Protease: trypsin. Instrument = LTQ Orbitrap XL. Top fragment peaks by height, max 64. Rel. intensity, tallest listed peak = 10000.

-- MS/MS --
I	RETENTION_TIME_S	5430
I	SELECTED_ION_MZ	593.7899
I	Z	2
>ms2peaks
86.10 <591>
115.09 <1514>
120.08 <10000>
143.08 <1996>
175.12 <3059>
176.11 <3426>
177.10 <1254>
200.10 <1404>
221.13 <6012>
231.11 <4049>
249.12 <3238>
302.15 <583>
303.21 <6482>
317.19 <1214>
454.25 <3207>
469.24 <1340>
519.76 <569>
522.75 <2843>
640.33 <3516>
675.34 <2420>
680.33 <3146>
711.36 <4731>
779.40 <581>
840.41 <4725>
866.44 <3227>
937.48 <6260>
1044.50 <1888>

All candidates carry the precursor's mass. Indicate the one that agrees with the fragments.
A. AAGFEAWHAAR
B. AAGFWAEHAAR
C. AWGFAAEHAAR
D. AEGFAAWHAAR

Option: A; peptide: AAGFEAWHAAR. b and y ions with a match: 10 for A, 8 for B, 3 for C and 5 for D.

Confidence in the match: almost certain, 99%
What each peak is: 120.08 imm. F; 711.36 y6; 840.41 y7; 640.33 y5; 454.25 y4; 175.12 y1; 522.75 y9^2+; 143.08 b2; 1044.50 y9; 115.09 a2; 200.10 b3; 317.19 y3